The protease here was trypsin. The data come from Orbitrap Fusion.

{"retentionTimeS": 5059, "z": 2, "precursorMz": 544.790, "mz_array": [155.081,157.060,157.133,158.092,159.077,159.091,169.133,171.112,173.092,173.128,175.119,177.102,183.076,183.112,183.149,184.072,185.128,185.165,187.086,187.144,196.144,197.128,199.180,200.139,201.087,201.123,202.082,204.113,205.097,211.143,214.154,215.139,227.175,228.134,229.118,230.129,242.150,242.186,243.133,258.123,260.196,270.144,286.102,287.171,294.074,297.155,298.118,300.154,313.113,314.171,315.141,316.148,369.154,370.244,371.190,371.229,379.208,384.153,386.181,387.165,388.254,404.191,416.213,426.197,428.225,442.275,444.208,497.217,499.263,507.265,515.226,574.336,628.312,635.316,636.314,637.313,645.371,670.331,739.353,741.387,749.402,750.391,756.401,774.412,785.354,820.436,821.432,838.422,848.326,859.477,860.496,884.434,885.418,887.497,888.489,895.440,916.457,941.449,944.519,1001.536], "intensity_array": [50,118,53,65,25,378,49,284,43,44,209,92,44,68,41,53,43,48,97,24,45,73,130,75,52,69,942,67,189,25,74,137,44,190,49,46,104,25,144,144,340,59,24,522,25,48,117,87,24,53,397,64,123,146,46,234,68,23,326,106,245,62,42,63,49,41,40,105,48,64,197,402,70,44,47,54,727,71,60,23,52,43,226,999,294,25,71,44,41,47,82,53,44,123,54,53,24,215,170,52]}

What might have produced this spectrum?
SGGLEAWQIK (0.99)

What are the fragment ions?
imm. W (159.091) | int. GL (171.112) | int. EA-CO (173.092) | int. EA-H2O (183.076) | b3-H2O (184.072) | int. EA (201.087) | b3 (202.082) | int. QI-CO (214.154) | int. LE-CO (215.139) | int. GGL (228.134) | int. AW-CO (230.129) | int. QI (242.150) | y2-H2O (242.186) | int. LE (243.133) | int. AW (258.123) | y2 (260.196) | b4-H2O (297.155) | int. GLE (300.154) | int. LEA (314.171) | int. EAW-H2O (369.154) | y3-H2O (370.244) | int. GLEA (371.190) | y3-NH3 (371.229) | int. AWQ (386.181) | int. EAW (387.165) | y3 (388.254) | a5 (416.213) | b5-H2O (426.197) | int. WQI (428.225) | b5 (444.208) | int. AWQI (499.263) | int. EAWQ (515.226) | y4 (574.336) | y5 (645.371) | y6-H2O (756.401) | y6 (774.412) | y7 (887.497) | y8 (944.519) | y9 (1001.536)

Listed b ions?
b3 and b5.

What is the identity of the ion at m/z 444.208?
m/z 444.208 is identified as b5, representing the first 5 residues (SGGLE), charge 1+.

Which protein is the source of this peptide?
Amino acid synthesis family protein (SPO0827, Q5LV75, Ruegeria pomeroyi), residues 180 to 189.